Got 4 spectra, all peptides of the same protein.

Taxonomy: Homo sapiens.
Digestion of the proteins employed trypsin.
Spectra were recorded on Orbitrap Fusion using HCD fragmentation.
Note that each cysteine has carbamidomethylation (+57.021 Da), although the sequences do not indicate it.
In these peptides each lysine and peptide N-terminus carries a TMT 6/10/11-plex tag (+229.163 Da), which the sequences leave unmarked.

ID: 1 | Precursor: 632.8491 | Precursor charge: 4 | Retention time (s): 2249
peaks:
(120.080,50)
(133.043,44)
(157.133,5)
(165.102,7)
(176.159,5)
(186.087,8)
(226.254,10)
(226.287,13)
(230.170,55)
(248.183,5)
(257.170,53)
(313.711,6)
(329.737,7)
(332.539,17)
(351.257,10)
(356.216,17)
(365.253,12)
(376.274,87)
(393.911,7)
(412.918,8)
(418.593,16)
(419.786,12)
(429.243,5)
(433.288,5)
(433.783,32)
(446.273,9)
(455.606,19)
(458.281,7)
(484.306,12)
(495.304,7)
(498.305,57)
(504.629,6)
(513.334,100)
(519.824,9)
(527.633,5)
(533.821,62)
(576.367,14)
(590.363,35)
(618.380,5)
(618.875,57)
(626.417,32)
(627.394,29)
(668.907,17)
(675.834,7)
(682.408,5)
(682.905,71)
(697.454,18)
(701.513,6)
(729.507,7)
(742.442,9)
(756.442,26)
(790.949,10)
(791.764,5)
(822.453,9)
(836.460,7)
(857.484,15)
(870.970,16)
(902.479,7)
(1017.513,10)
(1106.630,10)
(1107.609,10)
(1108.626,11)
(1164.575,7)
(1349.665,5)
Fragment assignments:
mz,ion
376.274,y1 +K
513.334,y2 +H
257.170,y2²⁺
626.417,y3 +L
313.711,y3²⁺
697.454,y4 +A
857.484,y5 +C
429.243,y5²⁺
1017.513,y6 +C
1164.575,y7 +F
1349.665,y9 +GQ
329.737,b2²⁺ +KA
729.507,b3 +A
365.253,b3²⁺
433.783,b4²⁺ +H
498.305,b5²⁺ +E
332.539,b5³⁺
533.821,b6²⁺ +A
356.216,b6³⁺
590.363,b7²⁺ +L
393.911,b7³⁺
618.875,b8²⁺ +G
412.918,b8³⁺
682.905,b9²⁺ +Q
455.606,b9³⁺
756.442,b10²⁺ +F
504.629,b10³⁺
836.460,b11²⁺ +C
186.087,internal GQ
120.080,imm. F
133.043,imm. C(cam)
230.170,tag ion
Possible sequences:
- KAAHEALGQFCCALHK - 0.99

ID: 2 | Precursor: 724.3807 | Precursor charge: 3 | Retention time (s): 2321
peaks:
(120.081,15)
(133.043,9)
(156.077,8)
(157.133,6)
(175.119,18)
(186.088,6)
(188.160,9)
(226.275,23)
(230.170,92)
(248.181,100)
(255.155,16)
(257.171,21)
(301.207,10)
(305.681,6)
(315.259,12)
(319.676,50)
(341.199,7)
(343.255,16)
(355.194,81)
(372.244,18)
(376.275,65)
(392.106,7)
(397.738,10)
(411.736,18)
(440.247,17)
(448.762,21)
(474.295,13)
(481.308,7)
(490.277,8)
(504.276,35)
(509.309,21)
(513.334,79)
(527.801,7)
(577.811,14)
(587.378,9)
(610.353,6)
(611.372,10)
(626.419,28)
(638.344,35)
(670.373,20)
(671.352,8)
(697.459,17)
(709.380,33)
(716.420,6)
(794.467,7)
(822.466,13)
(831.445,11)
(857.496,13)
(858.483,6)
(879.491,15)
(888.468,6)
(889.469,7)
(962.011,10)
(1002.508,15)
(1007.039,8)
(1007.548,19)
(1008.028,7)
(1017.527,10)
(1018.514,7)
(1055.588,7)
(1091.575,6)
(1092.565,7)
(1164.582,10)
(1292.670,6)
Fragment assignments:
mz,ion
376.275,y1 +K
513.334,y2 +H
257.171,y2²⁺
626.419,y3 +L
697.459,y4 +A
1017.527,y6 +CC
1164.582,y7 +F
301.207,b1 +A
372.244,b2 +A
509.309,b3 +H
255.155,b3²⁺
638.344,b4 +E
319.676,b4²⁺
709.380,b5 +A
355.194,b5²⁺
822.466,b6 +L
411.736,b6²⁺
879.491,b7 +G
440.247,b7²⁺
1007.548,b8 +Q
504.276,b8²⁺
577.811,b9²⁺ +F
481.308,a3
610.353,a4
794.467,a6
186.088,internal GQ
392.106,internal CCA
120.081,imm. F
133.043,imm. C(cam)
230.170,tag ion
Possible sequences:
- AAHEALGQFCCALHK - 0.99

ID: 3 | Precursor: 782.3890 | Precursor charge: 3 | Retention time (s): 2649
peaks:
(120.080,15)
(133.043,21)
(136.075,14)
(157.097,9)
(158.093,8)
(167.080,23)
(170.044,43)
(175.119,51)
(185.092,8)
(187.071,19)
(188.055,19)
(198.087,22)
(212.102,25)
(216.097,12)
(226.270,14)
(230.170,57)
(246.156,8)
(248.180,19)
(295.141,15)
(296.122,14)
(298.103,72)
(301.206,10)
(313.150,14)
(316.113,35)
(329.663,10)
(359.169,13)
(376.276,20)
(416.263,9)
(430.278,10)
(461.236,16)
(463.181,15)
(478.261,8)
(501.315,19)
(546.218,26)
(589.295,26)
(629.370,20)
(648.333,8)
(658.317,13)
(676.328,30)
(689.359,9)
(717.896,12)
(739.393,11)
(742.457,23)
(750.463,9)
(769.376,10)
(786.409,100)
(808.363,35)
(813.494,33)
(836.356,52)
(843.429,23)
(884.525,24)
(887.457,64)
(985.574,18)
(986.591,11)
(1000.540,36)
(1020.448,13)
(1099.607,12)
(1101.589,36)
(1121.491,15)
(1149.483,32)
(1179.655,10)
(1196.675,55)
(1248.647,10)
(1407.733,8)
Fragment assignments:
mz,ion
175.119,y1 +R
246.156,y2 +A
430.278,y4 +AL
501.315,y5 +A
629.370,y6 +Q
742.457,y7 +L
813.494,y8 +A
884.525,y9 +A
985.574,y10 +T
1099.607,y11 +N
1196.675,y12 +P
301.206,b1 +A
461.236,b2 +C
589.295,b3 +Q
676.328,b4 +S
836.356,b5 +C
1020.448,b7 +PS
1149.483,b8 +E
158.093,y1-NH3
1179.655,y12-NH3
658.317,b4-H2O
648.333,a4
808.363,a5
1121.491,a8
295.141,internal PNT-H2O
313.150,internal PNT
133.043,imm. C(cam)
230.170,tag ion
Possible sequences:
- ACQSCPSEPNTAALQAALAR - 0.99

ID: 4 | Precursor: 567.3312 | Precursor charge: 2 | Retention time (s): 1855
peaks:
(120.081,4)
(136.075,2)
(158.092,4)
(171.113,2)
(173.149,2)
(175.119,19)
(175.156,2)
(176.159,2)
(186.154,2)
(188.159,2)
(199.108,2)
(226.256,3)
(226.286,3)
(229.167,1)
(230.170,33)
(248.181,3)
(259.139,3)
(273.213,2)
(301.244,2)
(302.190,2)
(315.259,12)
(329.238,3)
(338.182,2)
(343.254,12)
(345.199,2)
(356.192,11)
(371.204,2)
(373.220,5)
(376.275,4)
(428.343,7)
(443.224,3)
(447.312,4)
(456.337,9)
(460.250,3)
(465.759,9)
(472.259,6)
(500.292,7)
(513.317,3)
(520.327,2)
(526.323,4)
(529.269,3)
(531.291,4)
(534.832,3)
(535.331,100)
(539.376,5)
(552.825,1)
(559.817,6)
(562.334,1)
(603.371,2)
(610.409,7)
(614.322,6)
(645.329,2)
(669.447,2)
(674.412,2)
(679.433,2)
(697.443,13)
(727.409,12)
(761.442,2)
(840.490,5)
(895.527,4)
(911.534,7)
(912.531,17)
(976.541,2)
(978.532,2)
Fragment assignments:
mz,ion
175.119,y1 +R
373.220,y3 +PT
460.250,y4 +S
531.291,y5 +A
343.254,b1 +L
456.337,b2 +L
603.371,b3 +M(+15.99)
674.412,b4 +A
761.442,b5 +S
158.092,y1-NH3
259.139,y2-NH3
356.192,y3-NH3
443.224,y4-NH3
614.322,y6-CH4SO
727.409,y7-CH4SO
539.376,b3-CH4SO
610.409,b4-CH4SO
697.443,b5-CH4SO
840.490,b6-H2O
315.259,a1
428.343,a2
535.331,parent-CH4SO²⁺
230.170,tag ion
Possible sequences:
- LLM(+15.99)ASPTR - 0.99

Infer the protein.
Importin-4 (IPO4, Q8TEX9).

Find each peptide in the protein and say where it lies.
KAAHEALGQFCCALHK (715-730), AAHEALGQFCCALHK (716-730), ACQSCPSEPNTAALQAALAR (731-750), LLMASPTR (968-975).

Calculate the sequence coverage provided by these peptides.
Of the 1081 residues in the protein, the peptides cover 44, or 4%.